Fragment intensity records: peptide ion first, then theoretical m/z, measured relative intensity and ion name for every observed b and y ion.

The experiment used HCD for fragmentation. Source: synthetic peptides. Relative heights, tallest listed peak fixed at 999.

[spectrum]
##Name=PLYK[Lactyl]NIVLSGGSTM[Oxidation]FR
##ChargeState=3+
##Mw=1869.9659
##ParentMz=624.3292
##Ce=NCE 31
# Mass,rel_int,assignment
175.12,375,y1
211.14,200,b2
235.12,142,y3++
285.64,22,y4++
344.69,203,b5++
357.67,10,y6++
374.21,69,b3
401.23,294,b6++
429.69,14,y8++
450.76,83,b7++
469.22,90,y3
550.82,5,b9++
570.27,155,y4
574.32,218,b4
649.33,11,y12++
657.30,125,y5
688.37,509,b5
714.32,321,y6
749.39,35,y13++
771.35,330,y7
775.40,27,b14++
801.45,999,b6
830.92,8,y14++
858.38,454,y8
887.46,18,y15++
900.52,341,b7
971.46,383,y9
1013.60,27,b8
1070.53,31,y10
1100.64,14,b9

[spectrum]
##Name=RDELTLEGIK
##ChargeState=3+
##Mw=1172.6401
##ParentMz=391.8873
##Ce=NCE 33
# Mass,rel_int,assignment
147.11,331,y1
260.20,62,y2
272.14,325,b2
308.16,22,b5++
317.22,260,y3
401.18,999,b3
446.26,292,y4
514.26,358,b4
559.34,192,y5
615.31,140,b5
660.39,132,y6
728.39,18,b6

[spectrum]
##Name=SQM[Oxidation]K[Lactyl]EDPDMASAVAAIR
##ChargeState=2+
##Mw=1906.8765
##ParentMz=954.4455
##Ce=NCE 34
# Mass,rel_int,assignment
175.12,477,y1
216.10,359,b2
288.20,76,y2
359.24,51,y3
363.13,198,b3
430.28,196,y4
529.35,122,y5
687.41,131,y7
758.45,133,y8
889.49,215,y9
1101.57,999,y11
1216.60,341,y12
1345.64,179,y13
1545.76,77,y14

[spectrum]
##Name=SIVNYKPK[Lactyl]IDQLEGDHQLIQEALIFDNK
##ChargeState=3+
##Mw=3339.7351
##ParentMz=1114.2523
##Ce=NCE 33
# Mass,rel_int,assignment
147.11,226,y1
201.12,970,b2
261.16,808,y2
300.19,369,b3
376.18,443,y3
414.23,386,b4
523.25,999,y4
577.30,396,b5
636.34,358,y5
749.42,138,y6
784.93,87,y13++
802.45,46,b7
820.46,218,y7
935.47,84,y16++
949.50,136,y8
955.49,131,b16++
1002.56,81,b8
1019.52,215,b17++
1076.06,269,b18++
1077.56,217,y9
1132.60,143,b19++
1190.64,184,y10
1196.63,138,b20++
1230.67,93,b10
1261.15,69,b21++
1296.67,181,b22++
1303.73,184,y11
1318.68,214,y22++
1431.78,68,y12
1540.80,130,b26++
1568.84,148,y13
1740.89,67,y15
1772.91,80,b15

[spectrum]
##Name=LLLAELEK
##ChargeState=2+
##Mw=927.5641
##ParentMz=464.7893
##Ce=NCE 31
# Mass,rel_int,assignment
147.11,174,y1
227.18,372,b2
276.16,88,y2
340.26,30,b3
351.71,9,y6++
389.24,105,y3
408.25,31,y7++
411.30,4,b4
518.28,89,y4
540.34,20,b5
589.32,314,y5
702.40,999,y6
782.47,6,b7
815.49,202,y7